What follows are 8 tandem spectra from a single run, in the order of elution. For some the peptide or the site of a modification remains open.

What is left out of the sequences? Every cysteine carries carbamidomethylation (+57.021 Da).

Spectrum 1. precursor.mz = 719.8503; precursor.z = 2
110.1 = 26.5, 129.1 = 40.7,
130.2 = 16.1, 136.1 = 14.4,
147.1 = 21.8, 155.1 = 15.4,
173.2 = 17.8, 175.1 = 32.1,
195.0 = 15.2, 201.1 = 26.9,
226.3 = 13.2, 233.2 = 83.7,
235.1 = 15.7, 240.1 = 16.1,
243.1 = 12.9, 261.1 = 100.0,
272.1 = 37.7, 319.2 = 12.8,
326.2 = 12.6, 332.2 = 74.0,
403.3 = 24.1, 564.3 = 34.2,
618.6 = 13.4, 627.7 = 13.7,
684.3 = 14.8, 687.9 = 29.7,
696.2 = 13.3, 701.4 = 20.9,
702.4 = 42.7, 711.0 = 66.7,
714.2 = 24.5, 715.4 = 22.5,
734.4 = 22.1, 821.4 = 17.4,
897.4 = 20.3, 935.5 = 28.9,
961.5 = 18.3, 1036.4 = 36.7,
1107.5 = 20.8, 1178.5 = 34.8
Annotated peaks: 136.1 is immonium Y | 175.1 is y1 | 233.2 is a2 | 243.1 is b2-H2O | 261.1 is b2 | 332.2 is b3 | 403.3 is b4 | 564.3 is y5 | 711.0 is prec-H2O++ | 734.4 is y7 | 821.4 is y8 | 935.5 is y9 | 1036.4 is y10 | 1107.5 is y11 | 1178.5 is y12
Peptide call: (+26.02)-YAAATNSGISTNSR
Chance of being right: 80%

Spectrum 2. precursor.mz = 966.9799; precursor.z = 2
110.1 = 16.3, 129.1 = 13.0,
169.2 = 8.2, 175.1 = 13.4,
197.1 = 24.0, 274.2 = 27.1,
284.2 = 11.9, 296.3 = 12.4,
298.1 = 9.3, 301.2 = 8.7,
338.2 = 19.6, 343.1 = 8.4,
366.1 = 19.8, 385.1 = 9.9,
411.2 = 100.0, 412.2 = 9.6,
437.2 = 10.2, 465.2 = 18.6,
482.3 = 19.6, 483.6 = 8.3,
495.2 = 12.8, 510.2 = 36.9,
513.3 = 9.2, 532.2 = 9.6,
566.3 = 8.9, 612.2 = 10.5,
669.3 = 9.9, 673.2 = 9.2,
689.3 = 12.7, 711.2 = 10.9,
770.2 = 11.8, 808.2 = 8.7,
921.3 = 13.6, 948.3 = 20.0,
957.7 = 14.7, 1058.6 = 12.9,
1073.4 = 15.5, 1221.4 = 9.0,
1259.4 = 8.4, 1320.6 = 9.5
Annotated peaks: 110.1 is immonium H | 175.1 is y1 | 274.2 is y2 | 338.2 is a4 | 366.1 is b4 | 437.2 is a5 | 465.2 is b5 | 612.2 is b6 | 711.2 is b7 | 808.2 is y7 | 921.3 is y8 | 957.7 is prec-H2O++ | 1058.6 is y9 | 1221.4 is y10 | 1320.6 is y11
Peptide call: NGGHVFVYHLSFGQDVR via the M+1 peak
Chance of being right: 99%

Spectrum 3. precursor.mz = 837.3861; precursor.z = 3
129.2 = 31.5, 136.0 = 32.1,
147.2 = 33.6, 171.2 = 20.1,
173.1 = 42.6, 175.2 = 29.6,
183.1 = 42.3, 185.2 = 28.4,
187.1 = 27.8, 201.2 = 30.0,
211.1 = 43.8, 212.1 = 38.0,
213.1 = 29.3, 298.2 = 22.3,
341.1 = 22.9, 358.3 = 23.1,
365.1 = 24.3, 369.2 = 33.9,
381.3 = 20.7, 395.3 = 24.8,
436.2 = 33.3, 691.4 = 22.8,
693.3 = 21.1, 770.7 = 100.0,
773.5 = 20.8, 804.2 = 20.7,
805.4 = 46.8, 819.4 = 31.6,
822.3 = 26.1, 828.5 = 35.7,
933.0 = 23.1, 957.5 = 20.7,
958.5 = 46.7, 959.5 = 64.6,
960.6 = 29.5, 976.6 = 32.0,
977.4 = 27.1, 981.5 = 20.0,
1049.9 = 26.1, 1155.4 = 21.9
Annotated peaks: 129.2 is y1-H2O | 147.2 is y1 | 173.1 is a2 | 183.1 is b2-H2O or y2++ | 201.2 is b2 | 298.2 is b3 | 365.1 is y2 | 395.3 is b4-NH3 | 436.2 is y3 | 693.3 is y6 | 770.7 is y19+++ | 822.3 is y7 | 933.0 is y15++ | 976.6 is y16++ | 1049.9 is y17++ | 1155.4 is y19++
Peptide call: VTPNM(+15.99)STWRPCDQVESAVAW(+31.99)K
Chance of being right: 90%

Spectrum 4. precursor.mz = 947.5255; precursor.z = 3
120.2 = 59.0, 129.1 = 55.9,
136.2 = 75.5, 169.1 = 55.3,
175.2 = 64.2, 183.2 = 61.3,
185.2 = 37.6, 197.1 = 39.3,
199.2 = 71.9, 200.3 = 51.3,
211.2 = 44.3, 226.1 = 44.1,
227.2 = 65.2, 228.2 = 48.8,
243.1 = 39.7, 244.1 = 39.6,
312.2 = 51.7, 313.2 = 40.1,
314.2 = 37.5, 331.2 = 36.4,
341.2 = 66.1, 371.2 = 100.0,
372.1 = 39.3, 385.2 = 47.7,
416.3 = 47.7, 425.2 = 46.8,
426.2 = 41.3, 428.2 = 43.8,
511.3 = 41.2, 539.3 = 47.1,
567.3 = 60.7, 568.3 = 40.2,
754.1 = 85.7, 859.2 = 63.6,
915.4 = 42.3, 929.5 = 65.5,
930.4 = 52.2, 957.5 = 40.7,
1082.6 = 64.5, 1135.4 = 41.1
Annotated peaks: 175.2 is y1 | 199.2 is a2 | 227.2 is b2 | 341.2 is b3 | 416.3 is y3 | 428.2 is b4 | 539.3 is b5-H2O | 754.1 is y14++ | 859.2 is y16++ | 957.5 is y18++ | 1082.6 is y9
Peptide call: LLNSEPTGDPVPLPAGQAPLLEVDKLR via the M+1 peak
Chance of being right: 90%

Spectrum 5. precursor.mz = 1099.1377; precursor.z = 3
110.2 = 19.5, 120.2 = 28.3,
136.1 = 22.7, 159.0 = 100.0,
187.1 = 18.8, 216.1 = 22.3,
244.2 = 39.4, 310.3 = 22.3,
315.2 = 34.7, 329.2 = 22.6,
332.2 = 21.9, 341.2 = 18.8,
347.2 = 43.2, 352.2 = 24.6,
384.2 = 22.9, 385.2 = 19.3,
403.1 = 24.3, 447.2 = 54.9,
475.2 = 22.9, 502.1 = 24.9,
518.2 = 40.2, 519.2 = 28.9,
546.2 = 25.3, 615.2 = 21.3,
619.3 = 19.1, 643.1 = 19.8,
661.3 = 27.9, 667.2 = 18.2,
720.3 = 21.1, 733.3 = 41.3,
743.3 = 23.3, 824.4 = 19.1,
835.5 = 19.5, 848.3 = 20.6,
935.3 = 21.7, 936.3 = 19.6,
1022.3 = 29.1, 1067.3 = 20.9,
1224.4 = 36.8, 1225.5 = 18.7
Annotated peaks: 110.2 is immonium H | 136.1 is immonium Y | 159.0 is immonium W | 310.3 is y2 or y5++ | 315.2 is b3 | 447.2 is y3 | 475.2 is b4 | 518.2 is y4 | 546.2 is b5 | 619.3 is y5 | 643.1 is b6-H2O | 661.3 is b6 | 733.3 is y6 | 848.3 is y7 | 935.3 is y8 or y25-H2O+++ | 1022.3 is y9 | 1067.3 is b9 | 1224.4 is y11 | 1225.5 is y11 isotope
Peptide call: AGWCADYNEPTSFLNTMLSDSSN(+0.98)NTAHYK
Chance of being right: 65%
Not ruled out: AGWCADYNEPTSFLNTMLSDSSNN(+0.98)TAHYK [35%]
The site of the modification is ambiguous.

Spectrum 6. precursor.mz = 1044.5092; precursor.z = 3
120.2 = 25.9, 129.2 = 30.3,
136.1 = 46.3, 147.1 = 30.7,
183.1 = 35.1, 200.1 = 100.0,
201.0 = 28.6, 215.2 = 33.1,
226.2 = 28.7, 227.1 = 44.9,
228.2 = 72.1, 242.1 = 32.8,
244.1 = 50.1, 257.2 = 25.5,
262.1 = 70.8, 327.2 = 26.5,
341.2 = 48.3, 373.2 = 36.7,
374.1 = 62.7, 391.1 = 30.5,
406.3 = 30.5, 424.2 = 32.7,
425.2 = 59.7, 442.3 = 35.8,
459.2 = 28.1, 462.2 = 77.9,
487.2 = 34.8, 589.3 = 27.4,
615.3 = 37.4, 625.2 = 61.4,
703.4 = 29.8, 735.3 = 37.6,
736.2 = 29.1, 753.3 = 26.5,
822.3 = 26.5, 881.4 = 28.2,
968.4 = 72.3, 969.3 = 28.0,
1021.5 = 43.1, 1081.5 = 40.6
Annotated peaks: 120.2 is immonium F | 129.2 is y1-H2O | 136.1 is immonium Y | 147.1 is y1 | 200.1 is a2 | 228.2 is b2 | 262.1 is y2 | 341.2 is b3 | 391.1 is y3 | 424.2 is b4-H2O | 425.2 is b4-NH3 | 442.3 is b4 | 462.2 is y4 | 625.2 is y5 | 735.3 is y12++ or y6-H2O | 753.3 is y6 | 822.3 is b14-H2O++ | 881.4 is y7 | 968.4 is y8 | 969.3 is y8 isotope | 1081.5 is y9
Peptide call: QVLTPEFLQQYANELQM(+15.99)LSQQYAEDK via the M+1 peak
Chance of being right: 98%

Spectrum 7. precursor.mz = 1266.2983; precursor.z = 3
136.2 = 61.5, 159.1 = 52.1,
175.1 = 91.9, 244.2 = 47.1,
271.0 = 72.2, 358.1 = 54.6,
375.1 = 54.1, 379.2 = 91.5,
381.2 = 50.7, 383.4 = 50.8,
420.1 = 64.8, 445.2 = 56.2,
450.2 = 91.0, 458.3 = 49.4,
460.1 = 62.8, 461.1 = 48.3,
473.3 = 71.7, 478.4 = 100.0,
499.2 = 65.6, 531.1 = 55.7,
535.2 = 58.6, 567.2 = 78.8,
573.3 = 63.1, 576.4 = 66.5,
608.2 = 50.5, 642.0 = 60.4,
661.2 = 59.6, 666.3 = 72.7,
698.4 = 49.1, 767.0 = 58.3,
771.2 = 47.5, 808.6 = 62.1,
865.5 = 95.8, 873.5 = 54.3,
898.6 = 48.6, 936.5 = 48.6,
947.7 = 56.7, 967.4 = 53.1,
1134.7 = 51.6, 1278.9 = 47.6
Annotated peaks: nothing assigned
Peptide call: unidentified

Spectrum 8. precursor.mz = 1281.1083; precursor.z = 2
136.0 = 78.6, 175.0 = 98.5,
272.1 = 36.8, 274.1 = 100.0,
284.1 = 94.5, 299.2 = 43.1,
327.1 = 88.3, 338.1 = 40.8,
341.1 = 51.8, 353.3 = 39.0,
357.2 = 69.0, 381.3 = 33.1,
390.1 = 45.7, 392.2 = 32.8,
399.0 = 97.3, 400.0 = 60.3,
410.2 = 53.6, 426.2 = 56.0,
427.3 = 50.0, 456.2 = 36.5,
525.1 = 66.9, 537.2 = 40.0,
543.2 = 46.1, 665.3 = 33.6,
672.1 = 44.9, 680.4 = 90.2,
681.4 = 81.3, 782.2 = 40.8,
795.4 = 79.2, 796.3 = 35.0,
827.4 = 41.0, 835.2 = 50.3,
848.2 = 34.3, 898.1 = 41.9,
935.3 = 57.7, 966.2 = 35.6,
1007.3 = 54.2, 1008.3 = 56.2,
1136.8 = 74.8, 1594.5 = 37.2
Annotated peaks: 136.0 is immonium Y | 175.0 is y1 | 299.2 is b4 | 338.1 is y2 | 410.2 is b5-H2O | 525.1 is b6-H2O | 543.2 is b6 | 680.4 is y6 | 795.4 is y7 | 796.3 is y7 isotope | 966.2 is b9 | 1007.3 is y9 | 1136.8 is y10 | 1594.5 is y14
Peptide call: SGPGEDFYLQAMQELVDSALAYR via the M+1 peak
Chance of being right: 90%

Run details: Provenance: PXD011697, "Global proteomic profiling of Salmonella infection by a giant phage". organism=Salmonella phage SPN3US. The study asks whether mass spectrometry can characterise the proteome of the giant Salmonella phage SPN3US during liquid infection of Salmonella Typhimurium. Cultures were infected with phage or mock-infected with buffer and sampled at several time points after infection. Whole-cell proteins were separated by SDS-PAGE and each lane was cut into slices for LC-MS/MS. Experimental condition: material: cells; medium: M9CA medium with glucose. The proteins underwent trypsin digestion. The mass spectrometer was Orbitrap Fusion Lumos. Fragments were measured at unit resolution, so match them within 0.5 m/z.